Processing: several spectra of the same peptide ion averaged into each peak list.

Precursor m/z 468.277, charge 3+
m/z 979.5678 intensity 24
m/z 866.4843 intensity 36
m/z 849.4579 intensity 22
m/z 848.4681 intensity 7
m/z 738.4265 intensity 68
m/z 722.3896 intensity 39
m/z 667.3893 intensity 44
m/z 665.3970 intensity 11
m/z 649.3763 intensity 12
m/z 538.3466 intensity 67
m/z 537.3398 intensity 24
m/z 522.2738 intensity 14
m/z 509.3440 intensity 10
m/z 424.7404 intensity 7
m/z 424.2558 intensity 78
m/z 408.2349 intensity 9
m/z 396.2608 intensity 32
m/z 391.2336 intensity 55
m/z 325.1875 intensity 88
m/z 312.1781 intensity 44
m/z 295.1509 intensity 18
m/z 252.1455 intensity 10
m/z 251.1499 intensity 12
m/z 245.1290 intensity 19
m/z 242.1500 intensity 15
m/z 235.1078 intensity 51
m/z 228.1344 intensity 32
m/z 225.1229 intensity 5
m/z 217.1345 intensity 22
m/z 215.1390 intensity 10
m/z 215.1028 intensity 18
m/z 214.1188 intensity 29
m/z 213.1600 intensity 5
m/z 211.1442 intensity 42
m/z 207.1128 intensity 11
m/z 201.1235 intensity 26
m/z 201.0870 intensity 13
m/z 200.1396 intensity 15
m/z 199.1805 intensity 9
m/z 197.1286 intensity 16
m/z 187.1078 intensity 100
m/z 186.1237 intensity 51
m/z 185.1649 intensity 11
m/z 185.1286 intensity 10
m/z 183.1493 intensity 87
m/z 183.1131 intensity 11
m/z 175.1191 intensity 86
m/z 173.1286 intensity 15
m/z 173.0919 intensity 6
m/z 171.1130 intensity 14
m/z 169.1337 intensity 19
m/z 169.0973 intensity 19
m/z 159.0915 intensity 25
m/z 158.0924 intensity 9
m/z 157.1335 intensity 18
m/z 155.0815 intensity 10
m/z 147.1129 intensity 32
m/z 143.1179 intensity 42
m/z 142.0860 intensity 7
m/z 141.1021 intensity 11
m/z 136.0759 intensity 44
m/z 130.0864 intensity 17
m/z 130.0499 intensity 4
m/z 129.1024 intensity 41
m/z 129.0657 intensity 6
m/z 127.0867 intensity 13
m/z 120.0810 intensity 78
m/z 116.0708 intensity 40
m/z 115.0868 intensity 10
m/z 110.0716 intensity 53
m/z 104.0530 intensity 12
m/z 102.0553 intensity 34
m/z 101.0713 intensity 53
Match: PLNVLQAELLHR, 99%
Modified residues: none; Monoisotopic mass: 1401.8092 Da; Explained intensity: 56%; Bond coverage: 9 of 11; Protein match: Phosphoenolpyruvate carboxylase (ppc, P00864); Residues: 838-849; Taxon: Escherichia coli
Fragment annotation:
  175.1191 y1
  312.1781 y2
  538.3466 y4
  667.3893 y5
  738.4265 y6
  866.4843 y7
  979.5678 y8
  211.1442 b2
  325.1875 b3
  424.2558 b4
  537.3398 b5
  665.3970 b6
  158.0924 y1-NH3
  295.1509 y2-NH3
  408.2349 y3-NH3
  649.3763 y5-H2O
  849.4579 y7-NH3
  424.7404 y7-H2O++
  183.1493 a2
  396.2608 a4
  509.3440 a5
  173.0919 int. AE-CO
  185.1649 int. VL-CO
  186.1237 int. NV-CO
  200.1396 int. LN-CO
  201.0870 int. AE
  213.1600 int. VL
  214.1188 int. NV
  228.1344 int. LN
  242.1500 int. LQ
  251.1499 int. LH
  101.0713 Imm-Q
  102.0553 Imm-E
  110.0716 Imm-H

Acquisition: In terms of species, the sample is from Escherichia coli. Precursors were fragmented using HCD.